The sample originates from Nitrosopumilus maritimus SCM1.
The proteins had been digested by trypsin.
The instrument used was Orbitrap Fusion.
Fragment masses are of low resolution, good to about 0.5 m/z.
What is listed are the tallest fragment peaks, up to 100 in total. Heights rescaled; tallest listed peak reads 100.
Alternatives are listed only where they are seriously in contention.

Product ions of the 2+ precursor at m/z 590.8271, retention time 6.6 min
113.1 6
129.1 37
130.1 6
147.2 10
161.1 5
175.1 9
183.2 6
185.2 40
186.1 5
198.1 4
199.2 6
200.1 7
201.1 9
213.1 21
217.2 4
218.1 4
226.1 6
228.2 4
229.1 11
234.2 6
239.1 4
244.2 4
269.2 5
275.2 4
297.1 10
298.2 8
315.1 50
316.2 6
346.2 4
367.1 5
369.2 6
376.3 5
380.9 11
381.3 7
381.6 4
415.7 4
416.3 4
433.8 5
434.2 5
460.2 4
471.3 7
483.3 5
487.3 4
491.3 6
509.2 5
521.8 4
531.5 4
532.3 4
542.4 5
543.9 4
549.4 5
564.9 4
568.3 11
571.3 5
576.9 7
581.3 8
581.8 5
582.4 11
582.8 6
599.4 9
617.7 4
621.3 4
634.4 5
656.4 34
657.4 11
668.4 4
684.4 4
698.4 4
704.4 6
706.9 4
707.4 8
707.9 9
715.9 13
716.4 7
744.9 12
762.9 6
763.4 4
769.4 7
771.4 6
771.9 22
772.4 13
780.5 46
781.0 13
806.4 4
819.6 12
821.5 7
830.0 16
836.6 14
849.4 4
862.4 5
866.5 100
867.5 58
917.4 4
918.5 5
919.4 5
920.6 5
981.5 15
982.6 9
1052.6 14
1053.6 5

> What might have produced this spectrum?
KADPLGGAPQAR
Match confidence: secure

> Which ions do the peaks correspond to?
175.1 [y1], 183.2 [b2-17], 200.1 [b2], 228.2 [y2-18], 229.1 [y2-17], 297.1 [b3-18], 315.1 [b3], 471.3 [y4], 542.4 [y5], 599.4 [y6], 621.3 [b7-18], 656.4 [y7], 657.4 [y7 isotope], 769.4 [y8], 866.5 [y9], 867.5 [y9 isotope], 918.5 [b10-17], 981.5 [y10], 982.6 [y10 isotope], 1052.6 [y11], 1053.6 [y11 isotope]

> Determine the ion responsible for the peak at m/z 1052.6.
You are looking at y11 at m/z 1052.6, which corresponds to the last 11 residues (ADPLGGAPQAR), charge 1+.